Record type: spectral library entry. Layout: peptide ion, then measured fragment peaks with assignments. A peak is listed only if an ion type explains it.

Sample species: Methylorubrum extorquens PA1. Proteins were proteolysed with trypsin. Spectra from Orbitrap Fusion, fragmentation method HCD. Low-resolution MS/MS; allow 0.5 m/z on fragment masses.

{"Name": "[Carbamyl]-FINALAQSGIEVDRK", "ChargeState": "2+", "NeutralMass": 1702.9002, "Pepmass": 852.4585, "mz_array": [489.3,903.6,757.7,191.2,418.3,1102.6,1031.6,1103.7,904.6,843.8,490.3,1215.7,303.2,602.3,1216.6,163.2,147.2,816.7,130.1,646.5,1286.8], "intensity_array": [100,53,50,49,48,45,44,39,35,31,30,28,28,27,21,16,13,12,11,10,9], "annotation": ["b4+","y8+","y14++","b1+","y3+ or b3+","y10+","y9+","y10+ iso1","y8+ iso1","precursor-H2O++","b4+ iso1","y11+","y2+","b5+","y11+ iso1","a1+","y1+","y7+","y1-NH3+","y5+","y12+ or b12+"]}
Chance of being right: 90%